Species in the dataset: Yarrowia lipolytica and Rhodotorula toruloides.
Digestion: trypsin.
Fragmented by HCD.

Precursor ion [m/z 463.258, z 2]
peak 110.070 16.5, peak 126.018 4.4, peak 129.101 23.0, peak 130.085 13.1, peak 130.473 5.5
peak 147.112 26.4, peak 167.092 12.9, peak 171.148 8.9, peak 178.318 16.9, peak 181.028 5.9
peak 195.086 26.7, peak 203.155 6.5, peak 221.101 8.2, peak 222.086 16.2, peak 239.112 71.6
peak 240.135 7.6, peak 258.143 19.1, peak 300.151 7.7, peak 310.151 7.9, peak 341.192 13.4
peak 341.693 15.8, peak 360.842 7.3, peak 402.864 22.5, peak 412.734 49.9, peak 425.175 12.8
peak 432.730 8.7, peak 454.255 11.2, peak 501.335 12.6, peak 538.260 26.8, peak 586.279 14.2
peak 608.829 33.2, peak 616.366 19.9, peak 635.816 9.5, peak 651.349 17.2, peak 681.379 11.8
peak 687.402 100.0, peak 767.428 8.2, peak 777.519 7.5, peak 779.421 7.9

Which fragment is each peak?
y6 at 687.402, b2 at 239.112, y7^2 at 412.734, b5 at 538.260, y1 at 147.112, y1-H2O at 129.101, y5 at 616.366, y2-NH3 at 258.143, b6 at 651.349, H immonium at 110.070, y1-NH3 at 130.085, b4 at 425.175, y4 at 501.335, p-H2O^2 at 454.255, b2-H2O at 221.101, b3 at 310.151

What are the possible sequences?
THADLLQK
Certainty: near certain

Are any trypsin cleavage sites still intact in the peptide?
No missed cleavages.

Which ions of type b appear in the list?
b2, b3, b4, b5 and b6.

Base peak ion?
At m/z 687.402: y6, corresponding to the last 6 residues (ADLLQK), charge 1+.